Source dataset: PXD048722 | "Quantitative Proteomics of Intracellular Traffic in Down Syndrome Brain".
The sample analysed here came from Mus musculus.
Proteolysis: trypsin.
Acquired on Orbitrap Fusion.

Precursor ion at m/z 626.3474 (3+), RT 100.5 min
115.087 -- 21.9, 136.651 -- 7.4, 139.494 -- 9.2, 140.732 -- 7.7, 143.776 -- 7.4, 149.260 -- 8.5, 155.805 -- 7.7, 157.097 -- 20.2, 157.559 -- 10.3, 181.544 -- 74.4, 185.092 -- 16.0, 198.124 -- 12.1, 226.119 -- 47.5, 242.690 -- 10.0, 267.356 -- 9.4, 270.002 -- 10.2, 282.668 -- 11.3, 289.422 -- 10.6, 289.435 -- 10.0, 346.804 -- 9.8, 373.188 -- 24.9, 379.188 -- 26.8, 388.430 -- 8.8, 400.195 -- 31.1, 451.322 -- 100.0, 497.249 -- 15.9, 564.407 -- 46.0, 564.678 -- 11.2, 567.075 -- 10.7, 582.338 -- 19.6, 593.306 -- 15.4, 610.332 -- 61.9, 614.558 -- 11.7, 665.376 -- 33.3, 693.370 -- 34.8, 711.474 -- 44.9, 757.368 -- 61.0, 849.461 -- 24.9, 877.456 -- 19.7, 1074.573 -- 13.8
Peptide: NREPLM(+15.99)PSPQFIK(+304.21), probability 0.99
Modified residues: oxidation on M6 and a TMTpro tag on K13; Formula: C78[13C]7H138N20[15N]2O23S; Calculated monoisotopic mass: 1876.0201 Da; Precursor error: +0.1 ppm; Intensity explained: 64%; Neutral mass: 1876.020 Da; Residues the ladder does not order: N1-E3, P7-Q10
Interpreted peaks: 451.322 is y1 +K(+304.21), 564.407 is y2 +I, 711.474 is y3 +F, 400.195 is b3 +NRE, 497.249 is b4 +P, 610.332 is b5 +L, 757.368 is b6 +M(+15.99), 379.188 is b6(2+), 593.306 is b5-NH3, 693.370 is b6-CH4SO, 877.456 is b8-CH4SO, 582.338 is a5, 157.097 is internal PS-CO, 185.092 is internal PS, 198.124 is internal PQ-CO, 226.119 is internal PQ, 373.188 is internal PQF